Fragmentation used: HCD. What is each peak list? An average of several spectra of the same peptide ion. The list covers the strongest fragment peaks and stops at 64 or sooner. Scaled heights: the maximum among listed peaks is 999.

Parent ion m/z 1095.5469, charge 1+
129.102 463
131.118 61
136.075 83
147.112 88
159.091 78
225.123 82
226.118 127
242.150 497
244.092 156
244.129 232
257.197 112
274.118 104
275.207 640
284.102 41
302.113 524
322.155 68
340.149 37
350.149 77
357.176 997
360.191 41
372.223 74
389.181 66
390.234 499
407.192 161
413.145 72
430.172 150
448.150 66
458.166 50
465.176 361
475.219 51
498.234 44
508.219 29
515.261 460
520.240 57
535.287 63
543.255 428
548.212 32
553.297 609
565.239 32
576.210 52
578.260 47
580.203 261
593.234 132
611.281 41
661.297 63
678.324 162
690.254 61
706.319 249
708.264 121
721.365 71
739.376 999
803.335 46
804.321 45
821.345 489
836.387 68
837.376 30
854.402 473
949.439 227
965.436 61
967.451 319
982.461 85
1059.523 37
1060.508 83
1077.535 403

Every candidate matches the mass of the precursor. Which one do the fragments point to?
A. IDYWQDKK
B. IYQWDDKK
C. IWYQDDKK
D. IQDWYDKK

Candidate D, IQDWYDKK. b and y ions matched: 8 for A, 7 for B, 7 for C and 13 for D.

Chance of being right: 0.99
Marked peaks:
| m/z | ion |
|---|---|
| 147.112 | y1 |
| 275.207 | y2 |
| 390.234 | y3 |
| 553.297 | y4 |
| 739.376 | y5 |
| 854.402 | y6 |
| 982.461 | y7 |
| 242.150 | b2 |
| 357.176 | b3 |
| 543.255 | b4 |
| 706.319 | b5 |
| 821.345 | b6 |
| 949.439 | b7 |
| 129.102 | y1-H2O |
| 257.197 | y2-H2O |
| 372.223 | y3-H2O |
| 535.287 | y4-H2O |
| 721.365 | y5-H2O |
| 836.387 | y6-H2O |
| 837.376 | y6-NH3 |
| 965.436 | y7-NH3 |
| 803.335 | b6-H2O |
| 804.321 | b6-NH3 |
| 515.261 | a4 |
| 678.324 | a5 |
| 1077.535 | parent-H2O |
| 244.092 | QD internal |
| 244.129 | DK internal |
| 274.118 | DW-CO internal |
| 302.113 | DW internal |
| 322.155 | WY-CO internal |
| 350.149 | WY internal |
| 407.192 | YDK internal |
| 430.172 | QDW internal |
| 465.176 | DWY internal |
| 580.203 | DWYD internal |
| 593.234 | QDWY internal |
| 136.075 | Y immonium |
| 159.091 | W immonium |